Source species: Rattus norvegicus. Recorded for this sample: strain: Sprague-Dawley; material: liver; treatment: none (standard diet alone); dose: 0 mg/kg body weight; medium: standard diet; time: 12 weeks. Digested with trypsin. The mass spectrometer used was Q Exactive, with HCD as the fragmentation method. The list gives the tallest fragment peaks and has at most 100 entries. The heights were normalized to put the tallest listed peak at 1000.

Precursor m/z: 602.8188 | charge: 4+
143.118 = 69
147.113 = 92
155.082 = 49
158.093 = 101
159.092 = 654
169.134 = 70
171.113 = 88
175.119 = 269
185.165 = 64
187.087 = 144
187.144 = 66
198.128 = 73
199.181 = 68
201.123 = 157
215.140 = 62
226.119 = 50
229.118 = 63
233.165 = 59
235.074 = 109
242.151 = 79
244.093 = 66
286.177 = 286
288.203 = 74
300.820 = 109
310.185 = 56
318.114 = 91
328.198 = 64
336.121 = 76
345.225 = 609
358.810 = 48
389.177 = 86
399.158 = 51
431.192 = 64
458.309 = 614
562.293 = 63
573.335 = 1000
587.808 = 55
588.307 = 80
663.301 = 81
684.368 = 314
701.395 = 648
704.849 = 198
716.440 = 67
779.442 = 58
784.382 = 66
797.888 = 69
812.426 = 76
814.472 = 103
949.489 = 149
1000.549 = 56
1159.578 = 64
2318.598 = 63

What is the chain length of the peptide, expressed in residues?
The peptide has 20 residues.

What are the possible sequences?
M(+15.99)STLLIHHPQYAWLQDLGLR - secure, 99%

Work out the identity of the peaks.
143.118 is internal LG-CO, 158.093 is y1-NH3, 159.092 is imm W, 171.113 is internal LG, 175.119 is y1, 187.144 is internal TL-CO, 201.123 is internal DL-CO, 215.140 is internal TL, 226.119 is internal PQ, 229.118 is internal DL, 235.074 is b2, 242.151 is internal LQ, 244.093 is internal QD, 288.203 is y2, 318.114 is b3-H2O, 328.198 is y3-NH3, 336.121 is b3, 345.225 is y3, 431.192 is b4-H2O, 458.309 is y4, 562.293 is b5, 573.335 is y5, 587.808 is b10²⁺, 588.307 is b10²⁺+i, 684.368 is y6-NH3, 701.395 is y6, 704.849 is b12²⁺, 797.888 is b13²⁺, 812.426 is b7, 814.472 is y7, 949.489 is b8, 1000.549 is y8

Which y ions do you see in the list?
y1, y2, y3, y4, y5, y6, y7 and y8.

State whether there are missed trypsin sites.
No.